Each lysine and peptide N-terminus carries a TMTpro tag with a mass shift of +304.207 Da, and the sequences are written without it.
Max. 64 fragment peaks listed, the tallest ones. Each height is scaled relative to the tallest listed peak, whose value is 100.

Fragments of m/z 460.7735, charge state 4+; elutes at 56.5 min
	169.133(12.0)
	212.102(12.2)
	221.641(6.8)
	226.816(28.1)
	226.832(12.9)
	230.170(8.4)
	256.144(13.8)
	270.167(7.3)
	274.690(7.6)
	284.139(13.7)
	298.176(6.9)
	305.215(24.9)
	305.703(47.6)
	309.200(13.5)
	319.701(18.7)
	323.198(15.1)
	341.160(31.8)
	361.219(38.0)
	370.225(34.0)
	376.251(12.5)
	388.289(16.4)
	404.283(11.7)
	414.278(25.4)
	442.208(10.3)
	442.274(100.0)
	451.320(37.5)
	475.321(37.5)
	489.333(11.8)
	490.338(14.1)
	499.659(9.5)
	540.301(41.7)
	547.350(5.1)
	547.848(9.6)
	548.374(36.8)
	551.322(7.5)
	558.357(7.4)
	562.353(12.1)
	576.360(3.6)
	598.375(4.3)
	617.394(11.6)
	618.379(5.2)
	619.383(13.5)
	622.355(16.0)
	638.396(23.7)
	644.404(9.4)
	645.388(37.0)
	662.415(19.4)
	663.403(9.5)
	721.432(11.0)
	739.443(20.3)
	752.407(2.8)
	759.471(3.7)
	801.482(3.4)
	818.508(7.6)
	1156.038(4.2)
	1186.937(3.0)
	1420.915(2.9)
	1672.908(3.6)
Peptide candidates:
- HPVTPWGVQT(-h2o)K [90%]
Theoretical neutral mass: 1839.0652 Da
Error: -0.2 ppm
Share of listed intensity explained: 59%
Bond coverage: 8 of 10
Observed mass: 1839.065 Da
Order taken from the database: P5-W6, Q9-T10
Interpreted peaks: 212.102 is QT(-h2o) internal, 221.641 is b1^2, 256.144 is PW-28 internal, 270.167 is b2^2, 284.139 is PW internal, 298.176 is PVT internal, 305.215 is tag ion, 319.701 is b3^2, 323.198 is y3-17^2, 341.160 is PWG internal, 361.219 is b4-18^2, 370.225 is b4^2, 414.278 is a1, 442.208 is TPWG internal, 442.274 is b1, 451.320 is y1, 540.301 is b7^2, 551.322 is y7^2, 638.396 is b3, 644.404 is y3-18, 645.388 is y3-17, 662.415 is y3, 721.432 is b4-18, 739.443 is b4, 801.482 is y5-17, 818.508 is y5

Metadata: Digestion: trypsin. Source instrument: Orbitrap Fusion Lumos.